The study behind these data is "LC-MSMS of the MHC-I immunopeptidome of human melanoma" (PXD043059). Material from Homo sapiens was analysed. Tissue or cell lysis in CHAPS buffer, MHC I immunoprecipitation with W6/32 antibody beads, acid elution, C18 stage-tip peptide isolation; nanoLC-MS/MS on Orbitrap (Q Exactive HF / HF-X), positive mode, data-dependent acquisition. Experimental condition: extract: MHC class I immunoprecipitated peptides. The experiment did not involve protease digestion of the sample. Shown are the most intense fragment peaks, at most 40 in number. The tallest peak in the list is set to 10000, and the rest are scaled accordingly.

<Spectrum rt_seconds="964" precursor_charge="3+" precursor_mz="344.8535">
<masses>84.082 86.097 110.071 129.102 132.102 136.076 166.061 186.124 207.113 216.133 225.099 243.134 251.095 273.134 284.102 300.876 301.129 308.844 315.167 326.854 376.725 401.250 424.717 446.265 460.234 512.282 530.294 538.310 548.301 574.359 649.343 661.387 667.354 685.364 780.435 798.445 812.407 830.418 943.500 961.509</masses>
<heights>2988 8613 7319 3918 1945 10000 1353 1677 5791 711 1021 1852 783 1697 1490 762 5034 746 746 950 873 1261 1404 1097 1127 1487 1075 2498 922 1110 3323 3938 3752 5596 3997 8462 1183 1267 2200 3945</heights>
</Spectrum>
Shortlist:
  AYHSKGKEL - secure
Theoretical neutral mass: 1031.5400 Da; Error: -1.3 ppm; Intensity explained: 69%; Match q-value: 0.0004
Labelled peaks:
y1	132.102
y4	446.265
y5	574.359
y6	661.387
y7	798.445
y8	961.509
y2-18	243.134
y7-18	780.435
y8-18	943.500
a2	207.113
KG internal	186.124
SK internal	216.133
HS internal	225.099
YH-28 internal	273.134
YH internal	301.129
GKE internal	315.167
SKGK internal	401.250
imm(K-17)	84.082
imm(L/I)	86.097
imm(H)	110.071
imm(Y)	136.076